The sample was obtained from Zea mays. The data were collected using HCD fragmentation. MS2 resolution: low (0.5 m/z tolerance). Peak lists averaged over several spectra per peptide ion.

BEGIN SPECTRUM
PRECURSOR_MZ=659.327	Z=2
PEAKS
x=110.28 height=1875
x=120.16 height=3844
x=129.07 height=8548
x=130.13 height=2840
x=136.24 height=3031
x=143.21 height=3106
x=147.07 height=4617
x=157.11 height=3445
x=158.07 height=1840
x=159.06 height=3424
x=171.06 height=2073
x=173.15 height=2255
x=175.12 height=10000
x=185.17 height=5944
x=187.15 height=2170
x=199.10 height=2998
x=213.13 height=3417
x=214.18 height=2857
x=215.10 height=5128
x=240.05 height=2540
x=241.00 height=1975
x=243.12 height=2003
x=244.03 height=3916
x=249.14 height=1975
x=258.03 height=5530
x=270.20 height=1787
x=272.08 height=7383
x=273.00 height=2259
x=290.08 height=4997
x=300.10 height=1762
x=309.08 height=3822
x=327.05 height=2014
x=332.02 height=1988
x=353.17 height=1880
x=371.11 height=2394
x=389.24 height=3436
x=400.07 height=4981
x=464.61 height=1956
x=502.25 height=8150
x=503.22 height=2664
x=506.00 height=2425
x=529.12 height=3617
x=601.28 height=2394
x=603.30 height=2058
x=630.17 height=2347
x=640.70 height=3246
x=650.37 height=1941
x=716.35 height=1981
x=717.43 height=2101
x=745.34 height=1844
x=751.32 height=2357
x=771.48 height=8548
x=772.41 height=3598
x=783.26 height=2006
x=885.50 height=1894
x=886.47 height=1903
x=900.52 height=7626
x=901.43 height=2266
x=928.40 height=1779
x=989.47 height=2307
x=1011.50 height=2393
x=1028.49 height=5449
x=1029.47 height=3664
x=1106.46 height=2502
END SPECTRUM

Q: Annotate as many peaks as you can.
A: 175.12 is y1 +R, 389.24 is y3 +VD, 502.25 is y4 +L, 601.28 is y5 +V, 771.48 is y7 +LG, 900.52 is y8 +E, 717.43 is b6, 157.11 is y1-H2O, 371.11 is y3-H2O, 272.08 is b2-H2O, 400.07 is b3-H2O, 529.12 is b4-H2O, 290.08 is b2 or y2, 1011.50 is b9-NH3 or y9-NH3, 1028.49 is y9 or b9, 650.37 is p-H2O++, 503.22 is y4 iso1, 772.41 is y7 iso1, 901.43 is y8 iso1

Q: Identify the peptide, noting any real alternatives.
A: {"EC[+57.0215]QELGVLVDR": "secure"}

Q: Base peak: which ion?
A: m/z 175.12 is due to y1, that is, the last residue (R), charge 1+.

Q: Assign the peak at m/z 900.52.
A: The m/z 900.52 peak is y8, meaning the last 8 residues (ELGVLVDR), charge 1+.

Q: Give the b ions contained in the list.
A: b6.